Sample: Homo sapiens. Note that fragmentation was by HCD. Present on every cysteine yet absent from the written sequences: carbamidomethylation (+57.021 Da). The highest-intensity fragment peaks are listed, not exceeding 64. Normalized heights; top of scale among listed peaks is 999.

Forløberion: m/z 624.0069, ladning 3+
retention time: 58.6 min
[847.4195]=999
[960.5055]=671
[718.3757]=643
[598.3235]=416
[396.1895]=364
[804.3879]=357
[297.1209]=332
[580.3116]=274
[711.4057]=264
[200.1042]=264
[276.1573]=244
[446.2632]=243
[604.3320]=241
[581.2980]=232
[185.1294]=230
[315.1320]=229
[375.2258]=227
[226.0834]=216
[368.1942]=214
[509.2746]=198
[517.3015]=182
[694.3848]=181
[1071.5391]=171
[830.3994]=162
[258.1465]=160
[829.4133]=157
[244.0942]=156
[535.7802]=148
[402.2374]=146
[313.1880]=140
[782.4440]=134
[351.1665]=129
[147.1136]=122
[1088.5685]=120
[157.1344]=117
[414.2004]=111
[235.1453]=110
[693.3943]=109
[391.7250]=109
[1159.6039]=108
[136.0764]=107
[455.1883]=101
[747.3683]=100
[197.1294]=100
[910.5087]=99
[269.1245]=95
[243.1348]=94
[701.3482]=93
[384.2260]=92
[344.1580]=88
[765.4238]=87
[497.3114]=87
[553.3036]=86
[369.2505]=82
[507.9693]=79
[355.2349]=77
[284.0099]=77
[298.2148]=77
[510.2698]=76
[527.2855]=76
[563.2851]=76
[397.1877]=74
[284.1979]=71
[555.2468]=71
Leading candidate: ENAVLALAQIENSAAVQ[Deamidated]K (prob. 0.99)
Modifications: deamidation on Q17 | Chemical formula: C80H136N22O29 | Intensity explained: 79% | Bonds covered: 16 of 17
Peak identities: y1 147.1136, int. LA-CO 157.1344, int. LA 185.1294, int. AQ 200.1042, b2-H2O 226.0834, int. IE 243.1348, b2 244.0942, y2-H2O 258.1465, y2 276.1573, int. AVL 284.1979, b3-H2O 297.1209, int. LAL 298.2148, int. LAQ 313.1880, b3 315.1320, int. NSAA 344.1580, int. AVLA 355.2349, int. LALA 369.2505, y3 375.2258, int. ALAQ 384.2260, b4-H2O 396.1895, b4 414.2004, y4 446.2632, b5-H2O 509.2746, y5 517.3015, b5 527.2855, y10-H2O²⁺ 535.7802, b6-NH3 581.2980, b6 598.3235, y6 604.3320, b7-H2O 693.3943, b7-NH3 694.3848, y7-NH3 701.3482, b7 711.4057, y7 718.3757, b8-NH3 765.4238, b8 782.4440, y8-H2O 829.4133, y8-NH3 830.3994, y8 847.4195, b9 910.5087, y9 960.5055, y10-NH3 1071.5391, y10 1088.5685, y11 1159.6039